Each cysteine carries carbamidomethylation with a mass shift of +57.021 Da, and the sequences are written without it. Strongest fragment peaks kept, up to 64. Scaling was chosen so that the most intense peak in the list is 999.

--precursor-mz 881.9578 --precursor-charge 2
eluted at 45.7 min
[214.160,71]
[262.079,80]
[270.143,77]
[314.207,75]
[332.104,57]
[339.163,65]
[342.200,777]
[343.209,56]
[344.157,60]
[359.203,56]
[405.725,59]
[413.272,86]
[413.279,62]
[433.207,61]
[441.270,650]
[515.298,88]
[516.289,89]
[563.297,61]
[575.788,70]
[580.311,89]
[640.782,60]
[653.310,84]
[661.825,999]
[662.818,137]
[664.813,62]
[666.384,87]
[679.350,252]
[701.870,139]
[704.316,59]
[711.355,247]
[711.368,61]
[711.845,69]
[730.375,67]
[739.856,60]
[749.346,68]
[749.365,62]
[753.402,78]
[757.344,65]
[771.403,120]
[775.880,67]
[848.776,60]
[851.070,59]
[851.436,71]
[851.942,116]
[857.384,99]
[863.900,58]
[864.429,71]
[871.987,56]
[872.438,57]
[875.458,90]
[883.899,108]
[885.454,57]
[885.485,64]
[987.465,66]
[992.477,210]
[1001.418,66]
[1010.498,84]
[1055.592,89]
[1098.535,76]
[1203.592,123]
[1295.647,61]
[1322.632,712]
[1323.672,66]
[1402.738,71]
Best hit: VLEVPQSETTPFYPR
Probability correct: 0.90
Molecular formula: C81H123N19O25 | Monoisotopic mass: 1761.8938 Da | Bond coverage: 6 of 14 | Order taken from the database: V1-L2, P5-Q6, E8-T10, P11-R15
Peaks accounted for: 314.207 = a3, 342.200 = b3, 413.272 = a4, 441.270 = b4, 653.310 = y11-NH3^2, 661.825 = y11^2, 666.384 = b6, 679.350 = y5, 711.355 = y12^2, 753.402 = b7, 775.880 = y13^2, 864.429 = y7-NH3, 992.477 = y8-H2O, 1010.498 = y8, 1322.632 = y11

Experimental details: Derived from Candidatus Lokiarchaeum ossiferum. Sample details: material: formaldehyde-crosslinked cell lysate; treatment: IgG beads (control); extract: immunoprecipitation, on-bead digest. Proteins were cut into peptides with trypsin. The instrument used was timsTOF HT.